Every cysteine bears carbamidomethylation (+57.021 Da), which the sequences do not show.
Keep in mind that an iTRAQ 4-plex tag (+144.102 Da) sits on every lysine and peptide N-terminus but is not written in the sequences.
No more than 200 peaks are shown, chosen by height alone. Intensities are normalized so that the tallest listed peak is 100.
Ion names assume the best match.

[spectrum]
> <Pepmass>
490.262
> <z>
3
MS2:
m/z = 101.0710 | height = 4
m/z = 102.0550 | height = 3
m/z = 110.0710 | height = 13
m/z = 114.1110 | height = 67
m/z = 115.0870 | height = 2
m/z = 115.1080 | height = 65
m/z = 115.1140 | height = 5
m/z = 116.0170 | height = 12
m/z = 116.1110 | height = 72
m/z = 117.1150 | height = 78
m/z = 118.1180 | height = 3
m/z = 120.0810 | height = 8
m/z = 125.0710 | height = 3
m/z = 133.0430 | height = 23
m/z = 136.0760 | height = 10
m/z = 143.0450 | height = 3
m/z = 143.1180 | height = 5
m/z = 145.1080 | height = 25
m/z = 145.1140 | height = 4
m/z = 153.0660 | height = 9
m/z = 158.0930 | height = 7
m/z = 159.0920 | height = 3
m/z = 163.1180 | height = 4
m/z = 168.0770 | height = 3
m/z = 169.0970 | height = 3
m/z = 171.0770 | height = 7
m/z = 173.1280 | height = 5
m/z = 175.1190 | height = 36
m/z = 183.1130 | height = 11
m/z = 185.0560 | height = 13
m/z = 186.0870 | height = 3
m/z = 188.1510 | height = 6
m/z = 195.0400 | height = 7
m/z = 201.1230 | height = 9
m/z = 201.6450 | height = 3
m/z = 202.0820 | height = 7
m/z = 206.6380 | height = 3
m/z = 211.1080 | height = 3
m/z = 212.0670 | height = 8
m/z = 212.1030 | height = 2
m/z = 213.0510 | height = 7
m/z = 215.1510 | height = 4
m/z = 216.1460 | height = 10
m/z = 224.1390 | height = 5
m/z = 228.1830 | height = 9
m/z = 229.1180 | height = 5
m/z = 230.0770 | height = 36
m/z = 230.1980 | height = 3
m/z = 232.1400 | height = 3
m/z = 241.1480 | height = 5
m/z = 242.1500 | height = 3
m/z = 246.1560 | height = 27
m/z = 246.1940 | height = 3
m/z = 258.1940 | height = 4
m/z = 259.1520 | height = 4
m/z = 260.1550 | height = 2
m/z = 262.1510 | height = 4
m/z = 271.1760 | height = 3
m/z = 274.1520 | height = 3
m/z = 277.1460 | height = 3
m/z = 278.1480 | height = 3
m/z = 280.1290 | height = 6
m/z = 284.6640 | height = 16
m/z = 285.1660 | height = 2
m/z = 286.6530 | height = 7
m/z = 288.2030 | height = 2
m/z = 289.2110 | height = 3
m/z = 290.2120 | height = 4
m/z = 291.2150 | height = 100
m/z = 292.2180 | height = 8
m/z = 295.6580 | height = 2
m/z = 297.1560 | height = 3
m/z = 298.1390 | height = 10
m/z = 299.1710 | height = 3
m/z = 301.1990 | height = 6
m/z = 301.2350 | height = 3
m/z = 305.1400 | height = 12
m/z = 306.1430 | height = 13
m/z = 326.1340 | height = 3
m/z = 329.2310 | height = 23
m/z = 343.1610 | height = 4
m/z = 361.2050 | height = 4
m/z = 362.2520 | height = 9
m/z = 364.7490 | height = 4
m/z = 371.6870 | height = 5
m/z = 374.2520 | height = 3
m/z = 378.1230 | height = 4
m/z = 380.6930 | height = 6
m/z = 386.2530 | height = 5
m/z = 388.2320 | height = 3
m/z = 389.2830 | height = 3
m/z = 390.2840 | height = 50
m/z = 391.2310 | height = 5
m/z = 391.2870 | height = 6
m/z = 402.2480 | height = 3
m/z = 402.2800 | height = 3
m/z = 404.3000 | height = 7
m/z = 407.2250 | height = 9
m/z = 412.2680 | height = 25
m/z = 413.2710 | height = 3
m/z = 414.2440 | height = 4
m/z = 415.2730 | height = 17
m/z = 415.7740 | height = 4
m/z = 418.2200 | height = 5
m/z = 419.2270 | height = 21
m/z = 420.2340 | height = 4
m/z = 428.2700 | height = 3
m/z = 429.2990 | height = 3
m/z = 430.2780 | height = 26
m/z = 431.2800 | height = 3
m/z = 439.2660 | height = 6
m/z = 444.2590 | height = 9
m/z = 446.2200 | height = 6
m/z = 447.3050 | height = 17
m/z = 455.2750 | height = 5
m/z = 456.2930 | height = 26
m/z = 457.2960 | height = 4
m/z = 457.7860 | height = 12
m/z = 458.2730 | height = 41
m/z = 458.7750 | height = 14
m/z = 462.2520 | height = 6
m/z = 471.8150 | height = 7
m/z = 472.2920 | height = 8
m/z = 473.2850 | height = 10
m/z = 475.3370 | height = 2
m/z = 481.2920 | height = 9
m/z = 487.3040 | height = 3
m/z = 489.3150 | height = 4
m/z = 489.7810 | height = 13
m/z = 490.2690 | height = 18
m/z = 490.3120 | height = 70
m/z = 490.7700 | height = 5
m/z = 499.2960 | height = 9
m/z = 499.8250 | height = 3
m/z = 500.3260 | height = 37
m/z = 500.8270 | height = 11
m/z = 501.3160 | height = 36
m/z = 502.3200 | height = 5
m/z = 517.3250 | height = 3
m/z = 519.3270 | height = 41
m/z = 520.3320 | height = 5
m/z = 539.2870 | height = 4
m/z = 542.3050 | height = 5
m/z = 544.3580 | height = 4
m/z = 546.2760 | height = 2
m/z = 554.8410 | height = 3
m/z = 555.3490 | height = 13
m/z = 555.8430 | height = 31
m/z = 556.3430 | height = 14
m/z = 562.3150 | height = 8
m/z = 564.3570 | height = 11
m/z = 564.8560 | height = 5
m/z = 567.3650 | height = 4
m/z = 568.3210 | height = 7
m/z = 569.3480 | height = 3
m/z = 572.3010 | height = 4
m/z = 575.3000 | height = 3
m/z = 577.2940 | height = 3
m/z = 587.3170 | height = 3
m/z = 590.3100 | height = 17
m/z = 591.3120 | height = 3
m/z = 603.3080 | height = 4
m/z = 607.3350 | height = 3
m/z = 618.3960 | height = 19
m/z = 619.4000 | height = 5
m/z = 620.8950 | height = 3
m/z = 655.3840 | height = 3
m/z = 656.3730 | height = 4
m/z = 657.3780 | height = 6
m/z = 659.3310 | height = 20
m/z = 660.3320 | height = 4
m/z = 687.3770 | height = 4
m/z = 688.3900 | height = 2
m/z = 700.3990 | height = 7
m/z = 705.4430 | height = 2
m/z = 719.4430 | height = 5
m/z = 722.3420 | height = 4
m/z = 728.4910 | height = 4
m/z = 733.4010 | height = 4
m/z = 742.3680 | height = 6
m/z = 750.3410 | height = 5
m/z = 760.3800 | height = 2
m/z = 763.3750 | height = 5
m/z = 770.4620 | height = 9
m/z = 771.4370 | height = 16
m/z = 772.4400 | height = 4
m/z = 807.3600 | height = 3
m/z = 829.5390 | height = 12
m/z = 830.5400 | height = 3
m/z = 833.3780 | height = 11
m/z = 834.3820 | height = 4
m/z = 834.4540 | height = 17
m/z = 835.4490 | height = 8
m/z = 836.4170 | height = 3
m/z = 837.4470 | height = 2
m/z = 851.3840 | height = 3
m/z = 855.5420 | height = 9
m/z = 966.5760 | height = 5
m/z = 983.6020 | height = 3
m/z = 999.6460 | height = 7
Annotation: 102.06 immonium E, 114.11 tag reporter, 115.11 tag reporter, 115.11 tag reporter, 116.11 tag reporter, 117.12 tag reporter, 118.12 tag reporter iso1, 133.04 immonium C(cam), 145.11 tag ion, 188.15 a(1), 216.15 b(1), 291.22 y(1), 292.22 y(1) iso1, 301.24 a(2), 329.23 b(2), 390.28 y(2), 391.29 y(2) iso1, 402.28 a(3), 412.27 b(3)-H2O, 413.27 b(3)-H2O iso1, 430.28 b(3), 431.28 b(3) iso1, 501.32 y(3)-H2O, 502.32 y(3)-H2O iso1, 519.33 y(3), 520.33 y(3) iso1, 562.32 a(4), 572.30 b(4)-H2O, 590.31 b(4), 591.31 b(4) iso1, 618.40 y(4), 619.40 y(4) iso1, 719.44 y(5), 722.34 a(5), 750.34 b(5), 833.38 b(6)-H2O, 834.38 b(6)-H2O iso1, 851.38 b(6)
Sequences that fit:
* ALTCCTVEVK - 99%
Chemical formula: C56[13C]6H109N15[15N]2O19S2 | Matched intensity: 39% | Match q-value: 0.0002 | Protein match: DnaJ homolog subfamily B member 13 (Dnajb13, Q80Y75) | Taxon: Mus musculus | Observed mass: 1467.764 Da | Residues the ladder does not order: none

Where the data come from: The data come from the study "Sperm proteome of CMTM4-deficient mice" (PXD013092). organism=Mus musculus. Sample conditions: material: sperm; itraq mix: Cmtm4 knockout and wild type. The peptides result from digestion with trypsin. Which instrument? Q Exactive.